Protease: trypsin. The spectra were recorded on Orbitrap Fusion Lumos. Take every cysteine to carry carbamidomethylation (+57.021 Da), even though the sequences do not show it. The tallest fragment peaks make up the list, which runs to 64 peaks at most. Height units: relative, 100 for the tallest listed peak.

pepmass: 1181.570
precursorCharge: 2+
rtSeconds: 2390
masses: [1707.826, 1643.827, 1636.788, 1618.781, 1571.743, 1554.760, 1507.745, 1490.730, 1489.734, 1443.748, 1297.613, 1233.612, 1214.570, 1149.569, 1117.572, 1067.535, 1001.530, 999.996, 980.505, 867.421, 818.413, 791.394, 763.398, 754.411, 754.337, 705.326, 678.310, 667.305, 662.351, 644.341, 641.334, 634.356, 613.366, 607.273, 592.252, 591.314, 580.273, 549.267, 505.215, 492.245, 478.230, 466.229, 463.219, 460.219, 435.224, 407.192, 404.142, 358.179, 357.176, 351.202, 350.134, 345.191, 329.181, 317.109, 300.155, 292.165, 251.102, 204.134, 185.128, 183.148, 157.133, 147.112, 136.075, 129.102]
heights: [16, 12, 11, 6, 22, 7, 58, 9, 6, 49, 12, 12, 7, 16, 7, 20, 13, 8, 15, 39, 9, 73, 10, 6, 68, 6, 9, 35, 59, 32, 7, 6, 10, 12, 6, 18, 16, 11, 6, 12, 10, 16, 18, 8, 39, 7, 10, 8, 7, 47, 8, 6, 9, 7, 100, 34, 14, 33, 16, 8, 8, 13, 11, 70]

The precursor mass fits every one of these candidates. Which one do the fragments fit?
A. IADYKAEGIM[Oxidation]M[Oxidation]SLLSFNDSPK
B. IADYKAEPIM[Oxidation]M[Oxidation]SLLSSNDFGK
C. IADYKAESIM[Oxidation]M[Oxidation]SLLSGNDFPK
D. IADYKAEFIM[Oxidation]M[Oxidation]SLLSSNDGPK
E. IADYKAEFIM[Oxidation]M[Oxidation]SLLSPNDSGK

B; IADYKAEPIM[Oxidation]M[Oxidation]SLLSSNDFGK.

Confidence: 99%
Annotated peaks: 147.112 = y1+, 204.134 = y2+, 351.202 = y3+, 466.229 = y4+, 580.273 = y5+, 667.305 = y6+, 754.337 = y7+, 867.421 = y8+, 980.505 = y9+, 1067.535 = y10+, 1214.570 = y11+, 1571.743 = y14+, 185.128 = b2+, 300.155 = b3+, 463.219 = b4+, 591.314 = b5+, 662.351 = b6+, 791.394 = b7+, 1001.530 = b9+, 129.102 = y1-H2O+, 1297.613 = y12-CH4SO+, 1507.745 = y14-CH4SO+, 1636.788 = y15-CH4SO+, 1707.826 = y16-CH4SO+, 644.341 = b6-H2O+, 157.133 = a2+, 435.224 = a4+, 634.356 = a6+, 763.398 = a7+, 1149.569 = p-CH4SO++, 292.165 = internal YK, 317.109 = internal SND, 329.181 = internal KAE, 350.134 = internal ADY, 358.179 = internal PIM[Oxidation], 404.142 = internal SSND, 407.192 = internal DYK, 478.230 = internal ADYK, 492.245 = internal YKAE, 505.215 = internal PIM[Oxidation]M[Oxidation], 705.326 = internal PIM[Oxidation]M[Oxidation]SL, 136.075 = immonium Y